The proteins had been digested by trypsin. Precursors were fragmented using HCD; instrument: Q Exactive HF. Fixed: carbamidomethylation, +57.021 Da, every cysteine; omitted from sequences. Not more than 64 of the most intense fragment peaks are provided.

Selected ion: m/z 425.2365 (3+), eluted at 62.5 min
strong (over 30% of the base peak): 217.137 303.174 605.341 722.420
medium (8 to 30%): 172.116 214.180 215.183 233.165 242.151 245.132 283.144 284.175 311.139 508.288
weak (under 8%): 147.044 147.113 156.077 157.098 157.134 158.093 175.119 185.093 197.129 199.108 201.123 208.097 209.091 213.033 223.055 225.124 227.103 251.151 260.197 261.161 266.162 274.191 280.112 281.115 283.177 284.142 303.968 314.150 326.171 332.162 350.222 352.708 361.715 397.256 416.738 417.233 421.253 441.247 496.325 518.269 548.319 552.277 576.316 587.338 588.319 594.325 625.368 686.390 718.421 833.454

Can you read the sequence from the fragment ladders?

The neutral mass of the precursor (m/z 425.2365, 3+) is 1272.688 Da.

y series, C-terminal end first, starting from the mass of water plus a proton (19.018):
y1 147.113: +128.095 = K
y2 284.175: +137.062 = H
y3 397.256: +113.081 = L/I
y4 496.325: +99.069 = V
y5 625.368: +129.043 = E
y6 722.420: +97.052 = P
The whole peptide (MH+) lies 551.27 above the last y ion, matching an unresolved gap

Starting from a proton (1.007), the b series reads from the N-terminus:
b2 311.139: +310.132 = possibly F + Y (order not shown)
b4 552.277: +241.138 = possibly L/I + Q (order not shown)

Partial sequence: <gap 310.132><gap 241.138>PEVLHK. L stands for leucine or isoleucine, which have the same mass.

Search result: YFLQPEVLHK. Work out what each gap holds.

YF accounts for the 310.132 gap (calc. 310.132).
LQ accounts for the 241.138 gap (calc. 241.143).
The whole peptide comes to 1272.687 Da, against 1272.688 measured.

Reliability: high
What each peak is: y6 (722.420), a2 (283.144), b2 (311.139), y2 (284.175), y4 (496.325), y7-NH3++ (417.233), y6++ (361.715), y7-H2O++ (416.738), y7-NH3 (833.454), y2-H2O (266.162), y1 (147.113), internal-PEVLH (576.316), y3 (397.256), y5 (625.368), internal-VLH (350.222), y6-H2O++ (352.708), internal-PEV (326.171), b4 (552.277)